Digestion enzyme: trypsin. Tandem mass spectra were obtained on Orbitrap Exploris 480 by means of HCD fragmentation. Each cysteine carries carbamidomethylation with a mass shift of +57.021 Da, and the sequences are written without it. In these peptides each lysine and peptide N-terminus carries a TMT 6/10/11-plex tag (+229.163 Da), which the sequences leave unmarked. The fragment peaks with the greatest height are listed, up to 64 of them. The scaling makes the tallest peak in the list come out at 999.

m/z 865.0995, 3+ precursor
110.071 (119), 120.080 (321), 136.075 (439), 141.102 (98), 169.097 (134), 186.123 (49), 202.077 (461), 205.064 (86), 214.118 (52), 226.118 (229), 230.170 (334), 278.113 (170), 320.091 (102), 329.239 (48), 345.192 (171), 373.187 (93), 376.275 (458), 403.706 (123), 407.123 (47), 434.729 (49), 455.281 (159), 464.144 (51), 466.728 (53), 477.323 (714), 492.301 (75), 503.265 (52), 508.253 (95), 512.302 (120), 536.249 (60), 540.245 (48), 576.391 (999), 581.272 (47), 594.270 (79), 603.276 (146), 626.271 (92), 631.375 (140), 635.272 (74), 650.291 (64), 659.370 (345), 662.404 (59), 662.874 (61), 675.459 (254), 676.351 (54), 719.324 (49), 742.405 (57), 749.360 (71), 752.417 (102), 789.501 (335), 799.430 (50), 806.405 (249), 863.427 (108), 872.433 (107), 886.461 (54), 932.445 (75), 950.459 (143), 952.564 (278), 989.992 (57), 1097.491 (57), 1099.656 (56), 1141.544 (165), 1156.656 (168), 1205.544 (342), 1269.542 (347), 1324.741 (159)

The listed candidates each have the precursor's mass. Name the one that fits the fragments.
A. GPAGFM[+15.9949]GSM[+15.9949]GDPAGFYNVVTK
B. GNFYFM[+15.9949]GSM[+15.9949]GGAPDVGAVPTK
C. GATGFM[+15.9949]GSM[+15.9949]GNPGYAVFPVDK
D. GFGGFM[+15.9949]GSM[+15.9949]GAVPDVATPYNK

Choice A, GPAGFM[+15.9949]GSM[+15.9949]GDPAGFYNVVTK.

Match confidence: 99%
Peaks accounted for: 120.08 Imm-F; 136.08 Imm-Y; 141.10 PA-28 internal; 169.10 PA internal; 186.12 NV-28 internal; 205.06 M[+15.9949]G internal; 214.12 NV internal; 226.12 PAG internal; 230.17 cleaved tag; 278.11 YN internal; 320.09 M[+15.9949]GD internal; 373.19 PAGF internal; 376.28 y1; 407.12 SM[+15.9949]GD internal; 455.28 b3; 477.32 y2; 512.30 b4; 536.25 PAGFY internal; 576.39 y3; 631.38 a5; 650.29 PAGFYN internal; 659.37 b5; 662.87 y10^2; 675.46 y4; 742.41 b6-64; 789.50 y5; 799.43 b7-64; 806.41 b6; 863.43 b7; 886.46 b8-64; 932.45 b8-18; 950.46 b8; 952.56 y6; 1097.49 b9; 1156.66 y8; 1205.54 b11-64; 1269.54 b11; 1324.74 y10